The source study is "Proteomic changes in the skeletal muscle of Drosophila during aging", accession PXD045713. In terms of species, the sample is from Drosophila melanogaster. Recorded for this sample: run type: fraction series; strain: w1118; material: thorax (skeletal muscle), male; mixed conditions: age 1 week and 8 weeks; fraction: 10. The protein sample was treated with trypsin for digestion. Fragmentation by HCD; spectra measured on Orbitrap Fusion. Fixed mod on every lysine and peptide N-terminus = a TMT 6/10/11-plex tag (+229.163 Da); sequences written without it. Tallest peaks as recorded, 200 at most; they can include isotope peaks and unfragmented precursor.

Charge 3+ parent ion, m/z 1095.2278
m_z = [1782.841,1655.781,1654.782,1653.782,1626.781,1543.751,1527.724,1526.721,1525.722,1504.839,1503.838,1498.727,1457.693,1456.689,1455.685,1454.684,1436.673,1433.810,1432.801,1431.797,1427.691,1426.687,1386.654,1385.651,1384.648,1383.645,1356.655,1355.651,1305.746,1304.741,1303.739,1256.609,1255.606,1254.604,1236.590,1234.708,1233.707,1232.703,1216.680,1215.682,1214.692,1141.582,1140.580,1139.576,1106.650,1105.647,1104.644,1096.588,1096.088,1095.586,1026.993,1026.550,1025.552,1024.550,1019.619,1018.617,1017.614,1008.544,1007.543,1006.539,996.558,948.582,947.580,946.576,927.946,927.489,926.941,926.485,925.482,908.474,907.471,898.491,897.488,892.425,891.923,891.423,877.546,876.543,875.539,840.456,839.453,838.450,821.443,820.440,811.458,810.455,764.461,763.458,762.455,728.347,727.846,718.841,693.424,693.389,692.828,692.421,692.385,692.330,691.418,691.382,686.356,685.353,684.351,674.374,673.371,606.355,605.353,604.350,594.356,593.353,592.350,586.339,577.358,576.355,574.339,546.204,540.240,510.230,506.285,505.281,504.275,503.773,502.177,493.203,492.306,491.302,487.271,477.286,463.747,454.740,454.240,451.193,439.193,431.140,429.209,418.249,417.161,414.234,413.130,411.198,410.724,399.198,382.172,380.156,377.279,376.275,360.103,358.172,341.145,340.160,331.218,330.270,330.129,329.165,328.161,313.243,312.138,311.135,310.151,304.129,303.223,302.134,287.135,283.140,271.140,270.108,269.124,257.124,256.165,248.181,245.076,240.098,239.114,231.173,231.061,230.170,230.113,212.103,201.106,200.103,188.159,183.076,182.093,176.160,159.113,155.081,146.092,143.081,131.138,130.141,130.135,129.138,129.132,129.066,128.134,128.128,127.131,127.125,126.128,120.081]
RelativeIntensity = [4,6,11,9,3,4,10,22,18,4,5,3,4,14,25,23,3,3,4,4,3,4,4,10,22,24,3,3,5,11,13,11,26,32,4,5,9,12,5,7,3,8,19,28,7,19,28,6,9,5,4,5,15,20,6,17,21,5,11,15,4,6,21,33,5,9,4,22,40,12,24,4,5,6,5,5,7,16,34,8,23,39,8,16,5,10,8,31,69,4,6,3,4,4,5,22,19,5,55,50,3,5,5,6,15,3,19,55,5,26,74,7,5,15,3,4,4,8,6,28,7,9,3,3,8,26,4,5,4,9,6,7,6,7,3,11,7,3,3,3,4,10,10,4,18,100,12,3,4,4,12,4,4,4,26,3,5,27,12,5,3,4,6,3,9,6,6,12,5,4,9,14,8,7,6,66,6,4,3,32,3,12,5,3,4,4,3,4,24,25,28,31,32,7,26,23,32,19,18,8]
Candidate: TSSVSFSVDDEAAQQAQAQSAALAVTDK
ID confidence: very high, 99%
Alternative assignments: n/a
Modifications: only the fixed ones; Theoretical neutral mass: 3282.6621 Da; Error: -0.2 ppm; Bonds covered: 26 of 27; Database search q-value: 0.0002
Labelled peaks:
120.081	imm(F)
126.128	tag reporter
127.125	tag reporter
127.131	tag reporter
128.128	tag reporter
128.134	tag reporter
129.132	tag reporter
129.138	tag reporter
130.135	tag reporter
130.141	tag reporter
131.138	tag reporter
143.081	AA internal
200.103	AQ internal
201.106	AQ internal iso1
212.103	SAA-18 internal
230.113	SAA internal
230.170	cleaved tag
231.061	DD internal
231.173	cleaved tag iso1
245.076	DE internal
256.165	AAL internal
257.124	QQ internal
269.124	AQS-18 internal
271.140	AAQ internal
287.135	AQS internal
302.134	SVD internal
303.223	a_1
328.161	AQQ internal
329.165	AQQ internal iso1
330.129	VDD internal
331.218	b_1
358.172	AQSA internal
360.103	DDE internal
376.275	y_1
377.279	y_1 iso1
399.198	AAQQ internal
417.161	SVDD internal
418.249	b_2
431.140	DDEA internal
477.286	a_3
487.271	b_3-18
491.302	y_2
492.306	y_2 iso1
505.281	b_3
506.285	b_3 iso1
574.339	y_3-18
576.355	a_4
577.358	a_4 iso1
586.339	b_4-18
592.350	y_3
593.353	y_3 iso1
594.356	y_3 iso2
604.350	b_4
605.353	b_4 iso1
606.355	b_4 iso2
673.371	b_5-18
674.374	b_5-18 iso1
691.382	b_5
691.418	y_4
692.385	b_5 iso1
692.421	y_4 iso1
693.389	b_5 iso2
693.424	y_4 iso2
762.455	y_5
763.458	y_5 iso1
764.461	y_5 iso2
810.455	a_6
811.458	a_6 iso1
820.440	b_6-18
821.443	b_6-18 iso1
838.450	b_6
839.453	b_6 iso1
840.456	b_6 iso2
875.539	y_6
876.543	y_6 iso1
877.546	y_6 iso2
897.488	a_7
898.491	a_7 iso1
907.471	b_7-18
908.474	b_7-18 iso1
925.482	b_7
926.485	b_7 iso1
927.489	b_7 iso2
946.576	y_7
947.580	y_7 iso1
948.582	y_7 iso2
996.558	a_8
1006.539	b_8-18
1007.543	b_8-18 iso1
1008.544	b_8-18 iso2
1017.614	y_8
1018.617	y_8 iso1
1019.619	y_8 iso2
1024.550	b_8
1025.552	b_8 iso1
1026.550	b_8 iso2
1104.644	y_9
1105.647	y_9 iso1
1106.650	y_9 iso2
1139.576	b_9
1140.580	b_9 iso1
1141.582	b_9 iso2
1214.692	y_10-18
1215.682	y_10-17
1216.680	y_10-17 iso1
1232.703	y_10
1233.707	y_10 iso1
1234.708	y_10 iso2
1236.590	b_10-18
1254.604	b_10
1255.606	b_10 iso1
1256.609	b_10 iso2
1303.739	y_11
1304.741	y_11 iso1
1305.746	y_11 iso2
1355.651	a_11
1356.655	a_11 iso1
1383.645	b_11
1384.648	b_11 iso1
1385.651	b_11 iso2
1386.654	b_11 iso3
1426.687	a_12
1427.691	a_12 iso1
1431.797	y_12
1432.801	y_12 iso1
1433.810	y_12 iso2
1436.673	b_12-18
1454.684	b_12
1455.685	b_12 iso1
1456.689	b_12 iso2
1457.693	b_12 iso3
1525.722	b_13
1526.721	b_13 iso1
1527.724	b_13 iso2
1653.782	b_14
1654.782	b_14 iso1
1655.781	b_14 iso2